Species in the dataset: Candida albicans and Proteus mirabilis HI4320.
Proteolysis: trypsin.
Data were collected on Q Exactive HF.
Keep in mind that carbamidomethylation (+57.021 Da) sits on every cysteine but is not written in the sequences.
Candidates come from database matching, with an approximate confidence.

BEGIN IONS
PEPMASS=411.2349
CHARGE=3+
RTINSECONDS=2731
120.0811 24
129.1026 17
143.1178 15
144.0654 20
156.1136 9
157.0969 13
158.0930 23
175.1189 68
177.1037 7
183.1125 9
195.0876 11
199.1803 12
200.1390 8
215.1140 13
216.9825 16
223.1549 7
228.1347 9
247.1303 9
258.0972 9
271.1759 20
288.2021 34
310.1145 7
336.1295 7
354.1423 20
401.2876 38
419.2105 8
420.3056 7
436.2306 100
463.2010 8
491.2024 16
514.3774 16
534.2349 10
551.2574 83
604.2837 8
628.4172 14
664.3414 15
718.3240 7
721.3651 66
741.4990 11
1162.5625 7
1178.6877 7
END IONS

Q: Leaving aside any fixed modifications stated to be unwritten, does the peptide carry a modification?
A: No reportable modification.

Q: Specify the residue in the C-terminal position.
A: That is arginine (R).

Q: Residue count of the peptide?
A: The peptide is 10 residues long.

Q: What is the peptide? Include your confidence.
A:
1. DTHHLNIILR 99%

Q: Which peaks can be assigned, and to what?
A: y1-NH3 158.0930, y1 175.1189, y2-NH3 271.1759, y2 288.2021, b3-H2O 336.1295, b3 354.1423, y3 401.2876, b4 491.2024, y4 514.3774, b5 604.2837, y5 628.4172, b6 718.3240, y6 741.4990

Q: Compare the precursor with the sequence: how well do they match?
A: Computed m/z 411.2350, giving -0.4 ppm error.

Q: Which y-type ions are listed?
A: y1, y2, y3, y4, y5 and y6.

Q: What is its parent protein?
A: histidine kinase (rssA, B4EYZ4, Proteus mirabilis), residues 384 to 393.

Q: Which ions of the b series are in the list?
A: b3, b4, b5 and b6.